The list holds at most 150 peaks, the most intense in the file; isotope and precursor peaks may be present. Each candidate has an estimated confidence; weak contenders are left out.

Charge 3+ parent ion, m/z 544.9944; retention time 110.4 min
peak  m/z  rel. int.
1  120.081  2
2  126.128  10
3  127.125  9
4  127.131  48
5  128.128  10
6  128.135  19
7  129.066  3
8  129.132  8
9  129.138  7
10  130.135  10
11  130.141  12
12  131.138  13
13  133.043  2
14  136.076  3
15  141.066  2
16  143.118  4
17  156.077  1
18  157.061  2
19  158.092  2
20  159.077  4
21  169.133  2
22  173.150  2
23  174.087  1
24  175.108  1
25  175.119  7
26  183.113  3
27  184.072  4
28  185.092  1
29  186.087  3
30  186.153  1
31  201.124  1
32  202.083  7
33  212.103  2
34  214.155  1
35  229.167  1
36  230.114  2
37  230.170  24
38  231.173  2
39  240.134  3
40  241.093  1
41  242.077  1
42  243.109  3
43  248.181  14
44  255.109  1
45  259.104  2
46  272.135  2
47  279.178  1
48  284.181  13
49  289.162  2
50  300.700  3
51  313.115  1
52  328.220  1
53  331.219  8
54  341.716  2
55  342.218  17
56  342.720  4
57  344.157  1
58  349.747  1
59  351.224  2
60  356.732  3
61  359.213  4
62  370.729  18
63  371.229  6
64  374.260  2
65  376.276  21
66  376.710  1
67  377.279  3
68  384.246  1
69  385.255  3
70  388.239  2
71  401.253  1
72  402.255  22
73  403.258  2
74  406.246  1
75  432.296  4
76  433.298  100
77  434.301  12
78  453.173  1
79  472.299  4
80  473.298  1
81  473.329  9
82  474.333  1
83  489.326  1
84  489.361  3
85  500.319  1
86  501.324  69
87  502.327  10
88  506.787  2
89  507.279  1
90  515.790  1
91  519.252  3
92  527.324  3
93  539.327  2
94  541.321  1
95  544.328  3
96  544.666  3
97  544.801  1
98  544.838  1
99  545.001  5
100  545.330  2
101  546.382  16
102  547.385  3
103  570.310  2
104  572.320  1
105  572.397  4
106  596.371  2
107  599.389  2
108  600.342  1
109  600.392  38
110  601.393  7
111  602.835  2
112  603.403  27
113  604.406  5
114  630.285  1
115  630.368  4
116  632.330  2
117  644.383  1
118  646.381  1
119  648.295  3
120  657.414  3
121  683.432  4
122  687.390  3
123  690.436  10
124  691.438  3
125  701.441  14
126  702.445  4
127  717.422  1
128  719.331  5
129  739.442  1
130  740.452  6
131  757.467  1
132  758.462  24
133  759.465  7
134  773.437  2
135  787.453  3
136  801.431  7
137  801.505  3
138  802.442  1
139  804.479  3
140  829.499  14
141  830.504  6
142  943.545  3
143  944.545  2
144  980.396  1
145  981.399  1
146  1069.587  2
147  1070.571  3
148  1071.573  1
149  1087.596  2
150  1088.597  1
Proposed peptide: (+229.16)-TAVVTGANSGIGK(+229.16), near certain
Modified residues: a TMT 6/10/11-plex tag on the N-terminus and a TMT 6/10/11-plex tag on K13; Precursor error: +0.1 ppm; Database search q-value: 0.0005; Protein's organism: Homo sapiens; Observed mass: 1631.961 Da; Stretches of unproven order: none
Assignments: 376.276 -> y1, 433.298 -> y2, 603.403 -> y4, 690.436 -> y5, 804.479 -> y6, 331.219 -> b1, 402.255 -> b2, 501.324 -> b3, 600.392 -> b4, 701.441 -> b5, 758.462 -> b6, 829.499 -> b7, 943.545 -> b8, 1087.596 -> b10, 787.453 -> y6-NH3, 384.246 -> b2-H2O, 683.432 -> b5-H2O, 740.452 -> b6-H2O, 1069.587 -> b10-H2O, 1070.571 -> b10-NH3, 374.260 -> a2, 473.329 -> a3, 572.397 -> a4, 801.505 -> a7, 129.066 -> int(GA), 141.066 -> int(TG-H2O), 158.092 -> int(AN-CO), 159.077 -> int(TG), 174.087 -> int(NS-CO), 183.113 -> int(VT-H2O), 184.072 -> int(NS-H2O), 186.087 -> int(AN), 201.124 -> int(VT), 202.083 -> int(NS), 212.103 -> int(TGA-H2O), 230.114 -> int(TGA), 241.093 -> int(NSG-H2O), 243.109 -> int(GAN), 259.104 -> int(NSG), 344.157 -> int(TGAN), 371.229 -> int(AVVT), 230.170 -> intact tag, 126.128 -> reporter ion, 127.125 -> reporter ion, 127.131 -> reporter ion, 128.128 -> reporter ion, 128.135 -> reporter ion, 129.132 -> reporter ion, 129.138 -> reporter ion, 130.135 -> reporter ion, 130.141 -> reporter ion, 131.138 -> reporter ion, 231.173 -> intact tag M+1, 377.279 -> y1 M+1, 403.258 -> b2 M+1, 434.301 -> y2 M+1, 474.333 -> a3 M+1, 502.327 -> b3 M+1, 601.393 -> b4 M+1, 604.406 -> y4 M+1, 691.438 -> y5 M+1, 702.445 -> b5 M+1, 759.465 -> b6 M+1, 830.504 -> b7 M+1, 944.545 -> b8 M+1, 1071.573 -> b10-NH3 M+1, 1088.597 -> b10 M+1

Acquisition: Source organism: Homo sapiens. The sample: material: lung tissue; clinical group: never-smoker lung adenocarcinoma without EGFR or ALK alteration; extract: tryptic peptides, high-pH reversed-phase fraction, global proteome; fraction: 10. Digestion protease: trypsin. For these measurements the instrument was Q Exactive and fragmentation was done by HCD.